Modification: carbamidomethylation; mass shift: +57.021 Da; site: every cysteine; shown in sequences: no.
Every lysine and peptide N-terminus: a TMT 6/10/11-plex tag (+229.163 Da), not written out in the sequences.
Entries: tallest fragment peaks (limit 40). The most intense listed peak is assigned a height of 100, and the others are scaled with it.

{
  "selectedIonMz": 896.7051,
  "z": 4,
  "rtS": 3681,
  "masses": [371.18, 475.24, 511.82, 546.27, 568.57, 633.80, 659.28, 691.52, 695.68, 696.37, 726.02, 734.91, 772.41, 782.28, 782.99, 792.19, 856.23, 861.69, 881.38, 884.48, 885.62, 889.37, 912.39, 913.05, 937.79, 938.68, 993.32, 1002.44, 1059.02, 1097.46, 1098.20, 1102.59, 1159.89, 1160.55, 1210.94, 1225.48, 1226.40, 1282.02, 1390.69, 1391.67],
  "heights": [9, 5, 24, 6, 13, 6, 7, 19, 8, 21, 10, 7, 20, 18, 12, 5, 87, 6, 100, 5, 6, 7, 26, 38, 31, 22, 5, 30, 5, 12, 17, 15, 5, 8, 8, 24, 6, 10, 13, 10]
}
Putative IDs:
* LAQDDLHIMDSLELPTGDPQYLTELAHYR, high
Modifications: only the fixed ones
Chemical formula: C156[13C]4H248N39[15N]O51S
Monoisotopic mass: 3582.7867 Da
Precursor mass error: +1.3 ppm
Protein match: Large ribosomal subunit protein uL4m (MRPL4, Q9BYD3)
Residues: 182-210
Species: Homo sapiens
Measured neutral mass: 3582.791 Da
Residues whose order the peaks leave open: L1-D5, L12-E13, P15-D18, P19-Y21, T23-E24, H27-R29
Marked peaks: 475.24 [y(3)], 511.82 [b(7) 2+], 546.27 [y(4)], 568.57 [b(8) 2+], 633.80 [b(9) 2+], 659.28 [y(5)], 691.52 [b(10) 2+], 734.91 [b(11) 2+], 772.41 [b(5)], 782.28 [y(13) 2+ or b(12)-H2O 2+], 856.23 [b(13) 2+], 881.38 [y(15) 2+], 885.62 [b(6)], 889.37 [y(7)], 912.39 [b(14) 2+], 937.79 [y(16) 2+], 1002.44 [y(8)], 1059.02 [y(18) 2+], 1097.46 [b(18) 2+], 1159.89 [y(20) 2+], 1225.48 [y(21) 2+], 1282.02 [y(22) 2+], 1390.69 [y(11)], 1391.67 [y(11) M+1]

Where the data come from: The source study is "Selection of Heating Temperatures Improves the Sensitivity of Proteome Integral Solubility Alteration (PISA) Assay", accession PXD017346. The biological material was derived from Homo sapiens. Experimental condition: material: cell line lysate. Proteins were cut into peptides with trypsin. MS instrument: Orbitrap Fusion | fragmentation: CID. The fragment scans are low resolution (about ±0.5 m/z).